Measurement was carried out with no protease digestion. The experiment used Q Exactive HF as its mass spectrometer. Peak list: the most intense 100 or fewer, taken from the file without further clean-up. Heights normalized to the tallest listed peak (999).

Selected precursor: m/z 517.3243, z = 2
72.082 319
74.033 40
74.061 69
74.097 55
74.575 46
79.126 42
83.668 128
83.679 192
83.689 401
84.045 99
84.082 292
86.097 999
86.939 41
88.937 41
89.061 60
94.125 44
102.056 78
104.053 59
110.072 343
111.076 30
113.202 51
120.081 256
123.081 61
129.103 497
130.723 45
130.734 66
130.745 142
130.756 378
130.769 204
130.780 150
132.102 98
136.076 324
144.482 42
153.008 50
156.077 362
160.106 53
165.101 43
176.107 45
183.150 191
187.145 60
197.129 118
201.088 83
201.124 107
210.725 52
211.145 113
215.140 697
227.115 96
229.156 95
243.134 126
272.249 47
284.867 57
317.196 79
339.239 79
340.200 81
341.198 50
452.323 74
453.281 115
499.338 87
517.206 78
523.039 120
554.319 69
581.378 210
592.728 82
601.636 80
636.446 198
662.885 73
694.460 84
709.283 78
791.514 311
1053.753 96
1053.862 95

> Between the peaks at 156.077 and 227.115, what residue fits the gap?
Taking the difference yields 71.038, in agreement with alanine (A), residue mass 71.037.

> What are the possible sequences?
EIPLKILAH
Confidence in the match: 99%

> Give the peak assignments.
84.045,imm. E-H2O
84.082,imm. K-NH3
86.097,imm. L/I
102.056,a1
110.072,imm. H
111.076,imm. H iso1
156.077,y1
215.140,a2
227.115,y2
243.134,b2
339.239,PLK internal
340.200,y3
452.323,IPLK internal
453.281,y4
581.378,y5
636.446,PLKILA internal
694.460,b6
791.514,y7

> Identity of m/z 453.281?
The ion y4 gives the peak at m/z 453.281; it corresponds to the last 4 residues (ILAH), charge 1+.

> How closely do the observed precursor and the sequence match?
m/z (calc) = 517.3239; error = +0.9 ppm.

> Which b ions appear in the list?
b2 and b6.